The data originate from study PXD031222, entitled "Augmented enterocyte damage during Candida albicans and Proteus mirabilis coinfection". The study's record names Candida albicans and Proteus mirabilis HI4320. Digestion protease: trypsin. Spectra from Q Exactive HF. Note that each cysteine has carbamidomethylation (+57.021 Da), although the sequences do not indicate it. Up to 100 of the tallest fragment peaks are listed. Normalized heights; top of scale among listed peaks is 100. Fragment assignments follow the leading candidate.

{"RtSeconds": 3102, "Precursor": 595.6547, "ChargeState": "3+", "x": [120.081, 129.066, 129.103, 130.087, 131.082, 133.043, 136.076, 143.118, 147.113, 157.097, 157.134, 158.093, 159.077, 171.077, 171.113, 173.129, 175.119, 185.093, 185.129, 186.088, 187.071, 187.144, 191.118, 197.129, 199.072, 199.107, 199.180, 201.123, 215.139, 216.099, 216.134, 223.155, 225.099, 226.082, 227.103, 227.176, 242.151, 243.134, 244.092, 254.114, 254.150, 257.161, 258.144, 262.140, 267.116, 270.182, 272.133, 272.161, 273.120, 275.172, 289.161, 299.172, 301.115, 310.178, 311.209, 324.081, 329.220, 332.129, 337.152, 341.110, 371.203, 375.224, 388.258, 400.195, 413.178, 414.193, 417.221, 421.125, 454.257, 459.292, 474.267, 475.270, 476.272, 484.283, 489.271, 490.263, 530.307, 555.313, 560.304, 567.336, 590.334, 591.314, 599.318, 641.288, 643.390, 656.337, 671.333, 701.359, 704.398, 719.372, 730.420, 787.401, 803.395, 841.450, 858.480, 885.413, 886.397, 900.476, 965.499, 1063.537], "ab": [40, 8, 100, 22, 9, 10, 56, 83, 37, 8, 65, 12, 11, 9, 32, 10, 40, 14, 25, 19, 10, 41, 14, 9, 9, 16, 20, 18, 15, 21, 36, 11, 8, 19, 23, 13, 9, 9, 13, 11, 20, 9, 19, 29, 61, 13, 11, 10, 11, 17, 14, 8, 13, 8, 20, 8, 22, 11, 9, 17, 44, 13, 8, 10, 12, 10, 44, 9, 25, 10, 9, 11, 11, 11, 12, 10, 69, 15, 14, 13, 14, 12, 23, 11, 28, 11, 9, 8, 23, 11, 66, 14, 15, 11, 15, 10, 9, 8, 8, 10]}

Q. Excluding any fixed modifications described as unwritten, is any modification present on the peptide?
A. The answer is no.

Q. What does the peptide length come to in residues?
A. Residue count: 16.

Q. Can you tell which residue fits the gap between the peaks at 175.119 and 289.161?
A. Subtraction gives 114.042, which matches the residue mass of asparagine (N) (114.043).

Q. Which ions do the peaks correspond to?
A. 175.119: y1, 289.161: y2, 417.221: y3, 530.307: y4, 643.390: y5, 730.420: y6, 858.480: y7, 216.134: b2, 329.220: b3, 555.313: b5, 158.093: y1-NH3, 272.133: y2-NH3, 400.195: y3-NH3, 841.450: y7-NH3, 199.107: b2-NH3, 311.209: b3-H2O

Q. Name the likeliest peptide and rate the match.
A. {"SKLPEPSSTQSLLQNR": "99%"}
Probably mixed in: ENDLEMAIQK, 2+, precursor 595.79. Ions: 147.113: y1, 244.092: b2, 275.172: y2, 388.258: y3, 459.292: y4, 590.334: y5, 719.372: y6